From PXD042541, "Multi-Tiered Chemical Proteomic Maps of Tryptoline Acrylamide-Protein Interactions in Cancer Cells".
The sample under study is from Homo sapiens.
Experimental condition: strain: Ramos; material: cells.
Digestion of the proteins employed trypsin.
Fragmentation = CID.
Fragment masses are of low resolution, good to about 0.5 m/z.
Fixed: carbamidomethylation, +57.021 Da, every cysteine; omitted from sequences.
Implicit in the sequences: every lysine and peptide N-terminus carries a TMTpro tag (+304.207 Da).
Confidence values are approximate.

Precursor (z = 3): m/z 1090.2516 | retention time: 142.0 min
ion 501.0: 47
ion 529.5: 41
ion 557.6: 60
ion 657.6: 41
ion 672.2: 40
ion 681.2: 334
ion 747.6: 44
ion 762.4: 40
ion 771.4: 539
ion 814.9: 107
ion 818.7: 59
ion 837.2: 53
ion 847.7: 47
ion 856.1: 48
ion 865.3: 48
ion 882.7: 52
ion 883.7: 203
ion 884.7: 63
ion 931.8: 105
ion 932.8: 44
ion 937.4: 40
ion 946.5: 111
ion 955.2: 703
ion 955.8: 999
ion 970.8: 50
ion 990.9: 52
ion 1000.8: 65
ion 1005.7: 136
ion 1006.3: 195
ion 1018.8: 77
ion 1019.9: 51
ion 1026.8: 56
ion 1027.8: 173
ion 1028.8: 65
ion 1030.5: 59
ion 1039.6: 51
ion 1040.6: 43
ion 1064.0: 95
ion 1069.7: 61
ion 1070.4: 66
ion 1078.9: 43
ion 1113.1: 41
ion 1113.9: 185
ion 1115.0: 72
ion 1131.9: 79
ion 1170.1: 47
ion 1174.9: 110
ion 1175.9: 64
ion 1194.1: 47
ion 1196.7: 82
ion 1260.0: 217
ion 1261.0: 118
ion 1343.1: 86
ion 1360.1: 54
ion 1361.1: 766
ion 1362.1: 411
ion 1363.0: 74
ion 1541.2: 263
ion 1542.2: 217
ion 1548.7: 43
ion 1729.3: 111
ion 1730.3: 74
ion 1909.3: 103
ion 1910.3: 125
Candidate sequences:
- ALEEALSIQTPPSSPPTAFGSPEGAGALLR [0.90]
Modifications: only the fixed ones; Chemical formula: C139[13C]7H235N35[15N]2O47; Mass error: +0.6 ppm; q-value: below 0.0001; Observed mass: 3267.733 Da
Matched peaks:
ion 501.0: 47 unknown
ion 529.5: 41 unknown
ion 557.6: 60 unknown
ion 657.6: 41 y7
ion 672.2: 40 unknown
ion 681.2: 334 b10++
ion 747.6: 44 b4
ion 762.4: 40 y16-H2O++
ion 771.4: 539 y16++
ion 814.9: 107 unknown
ion 818.7: 59 b5
ion 837.2: 53 unknown
ion 847.7: 47 unknown
ion 856.1: 48 unknown
ion 865.3: 48 unknown
ion 882.7: 52 unknown
ion 883.7: 203 y9
ion 884.7: 63 y9 M+1
ion 931.8: 105 b6
ion 932.8: 44 b6 M+1
ion 937.4: 40 unknown
ion 946.5: 111 y20-H2O++
ion 955.2: 703 y20++
ion 955.8: 999 unknown
ion 970.8: 50 y10
ion 990.9: 52 a7
ion 1000.8: 65 b7-H2O
ion 1005.7: 136 y21++
ion 1006.3: 195 unknown
ion 1018.8: 77 b7
ion 1019.9: 51 b7 M+1
ion 1026.8: 56 unknown
ion 1027.8: 173 y11
ion 1028.8: 65 y11 M+1
ion 1030.5: 59 unknown
ion 1039.6: 51 unknown
ion 1040.6: 43 unknown
ion 1064.0: 95 unknown
ion 1069.7: 61 y22++
ion 1070.4: 66 unknown
ion 1078.9: 43 unknown
ion 1113.1: 41 unknown
ion 1113.9: 185 b8-H2O
ion 1115.0: 72 b8-H2O M+1
ion 1131.9: 79 b8
ion 1170.1: 47 y24++
ion 1174.9: 110 y12
ion 1175.9: 64 y12 M+1
ion 1194.1: 47 b21++
ion 1196.7: 82 unknown
ion 1260.0: 217 b9
ion 1261.0: 118 b9 M+1
ion 1343.1: 86 b10-H2O
ion 1360.1: 54 unknown
ion 1361.1: 766 b10
ion 1362.1: 411 b10 M+1
ion 1363.0: 74 unknown
ion 1541.2: 263 y16
ion 1542.2: 217 y16 M+1
ion 1548.7: 43 unknown
ion 1729.3: 111 b14
ion 1730.3: 74 b14 M+1
ion 1909.3: 103 y20
ion 1910.3: 125 y20 M+1